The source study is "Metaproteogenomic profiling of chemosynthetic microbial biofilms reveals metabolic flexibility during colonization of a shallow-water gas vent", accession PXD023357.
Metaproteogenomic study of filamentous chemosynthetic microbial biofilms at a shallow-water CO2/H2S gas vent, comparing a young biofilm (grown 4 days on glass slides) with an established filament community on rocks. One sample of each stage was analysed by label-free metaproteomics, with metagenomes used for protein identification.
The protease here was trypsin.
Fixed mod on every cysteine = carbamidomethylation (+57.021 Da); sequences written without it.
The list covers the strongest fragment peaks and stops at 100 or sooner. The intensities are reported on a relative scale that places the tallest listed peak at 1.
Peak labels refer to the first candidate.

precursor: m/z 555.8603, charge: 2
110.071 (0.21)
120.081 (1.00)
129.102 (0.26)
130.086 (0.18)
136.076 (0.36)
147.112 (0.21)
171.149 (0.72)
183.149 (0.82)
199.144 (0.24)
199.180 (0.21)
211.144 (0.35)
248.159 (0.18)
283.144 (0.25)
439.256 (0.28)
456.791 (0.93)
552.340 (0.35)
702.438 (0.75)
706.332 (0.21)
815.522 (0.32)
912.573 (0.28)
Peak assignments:
- 456.791: y8++
- 183.149: internal PL-CO
- 702.438: y6
- 171.149: a2
- 211.144: internal PL
- 552.340: internal PLIDI
- 815.522: y7
- 439.256: internal PLID
- 912.573: y8
- 129.102: y1-H2O
- 199.144: b2
- 147.112: y1
- 248.159: y2
- 130.086: y1-NH3
Putative IDs:
  VVPLIDIITK (0.99)
Theoretical neutral mass: 1109.7060 Da
Error: +0.0 ppm
Matched intensity: 73%
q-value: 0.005
Measured neutral mass: 1109.706 Da
Stretches of unproven order: I5-I8